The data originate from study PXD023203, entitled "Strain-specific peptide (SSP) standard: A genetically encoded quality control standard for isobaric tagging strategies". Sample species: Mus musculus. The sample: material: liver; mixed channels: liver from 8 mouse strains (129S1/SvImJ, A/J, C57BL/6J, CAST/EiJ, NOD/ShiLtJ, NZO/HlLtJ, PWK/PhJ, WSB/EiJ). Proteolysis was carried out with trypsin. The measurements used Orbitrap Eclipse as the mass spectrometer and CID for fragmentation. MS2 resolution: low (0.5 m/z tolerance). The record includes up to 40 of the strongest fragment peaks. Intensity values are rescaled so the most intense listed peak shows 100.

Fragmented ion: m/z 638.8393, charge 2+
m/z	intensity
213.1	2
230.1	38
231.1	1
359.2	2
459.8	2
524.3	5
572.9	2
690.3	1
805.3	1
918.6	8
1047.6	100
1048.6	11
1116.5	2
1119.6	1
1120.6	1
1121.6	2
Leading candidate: [TMTpro]-GNLTDLEPN, probability 99%
Formula: C48[13C]7H90N12[15N]2O20
Error: +0.7 ppm
Explained intensity: 92%
Bonds covered: 2 of 8
Taxon: Mus musculus
Residues whose order the peaks leave open: G1-L6, P8-N9
Peaks accounted for: y2-NH3 213.1; y2 230.1; y3 359.2; b7²⁺ 524.3; b6 918.6; b7 1047.6; b7 isotope 1048.6